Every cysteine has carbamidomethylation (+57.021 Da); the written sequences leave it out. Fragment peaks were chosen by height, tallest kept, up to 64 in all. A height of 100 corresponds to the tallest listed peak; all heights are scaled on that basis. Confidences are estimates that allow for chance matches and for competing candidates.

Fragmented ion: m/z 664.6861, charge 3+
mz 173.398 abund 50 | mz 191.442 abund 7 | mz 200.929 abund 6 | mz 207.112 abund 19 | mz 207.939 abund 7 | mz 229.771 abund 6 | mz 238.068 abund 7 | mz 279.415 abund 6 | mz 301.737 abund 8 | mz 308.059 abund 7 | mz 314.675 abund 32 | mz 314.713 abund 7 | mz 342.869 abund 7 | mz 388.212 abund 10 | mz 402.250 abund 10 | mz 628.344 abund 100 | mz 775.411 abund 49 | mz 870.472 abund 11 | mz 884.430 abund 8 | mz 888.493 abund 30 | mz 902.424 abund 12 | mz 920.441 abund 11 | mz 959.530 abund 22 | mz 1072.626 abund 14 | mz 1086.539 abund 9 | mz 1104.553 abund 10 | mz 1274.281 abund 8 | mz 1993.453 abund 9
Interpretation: SFDAGLETVLALFPELGGR - 90%
Mods: none
Elemental formula: C91H142N22O28
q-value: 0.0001
Protein match: High-affinity branched-chain amino acid transport ATP-binding protein LivF (livF4, A0A0D8FT04)
Location: 111-129
Precursor neutral mass: 1991.036 Da
Residues whose order the peaks leave open: S1-V9, P14-E15, L16-R19
Assignments:
mz 173.398 abund 50 (?) | mz 191.442 abund 7 (?) | mz 200.929 abund 6 (?) | mz 207.112 abund 19 (a2) | mz 207.939 abund 7 (?) | mz 229.771 abund 6 (?) | mz 238.068 abund 7 (?) | mz 279.415 abund 6 (?) | mz 301.737 abund 8 (?) | mz 308.059 abund 7 (?) | mz 314.675 abund 32 (y6(2+)) | mz 314.713 abund 7 (?) | mz 342.869 abund 7 (?) | mz 388.212 abund 10 (y7(2+)) | mz 402.250 abund 10 (y4) | mz 628.344 abund 100 (y6) | mz 775.411 abund 49 (y7) | mz 870.472 abund 11 (y8-H2O) | mz 884.430 abund 8 (?) | mz 888.493 abund 30 (y8) | mz 902.424 abund 12 (b9-H2O) | mz 920.441 abund 11 (b9) | mz 959.530 abund 22 (y9) | mz 1072.626 abund 14 (y10) | mz 1086.539 abund 9 (b11-H2O) | mz 1104.553 abund 10 (b11) | mz 1274.281 abund 8 (?) | mz 1993.453 abund 9 (?)

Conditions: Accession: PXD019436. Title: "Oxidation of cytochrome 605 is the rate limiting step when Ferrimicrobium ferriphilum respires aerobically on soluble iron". Source organism: Ferrimicrobium acidiphilum DSM 19497. Recorded for this sample: run type: fraction series; strain: DSM 19497; material: cells; fraction: basic reverse phase fraction 05. Protease used: trypsin. How were the spectra acquired? On Orbitrap Fusion, using HCD.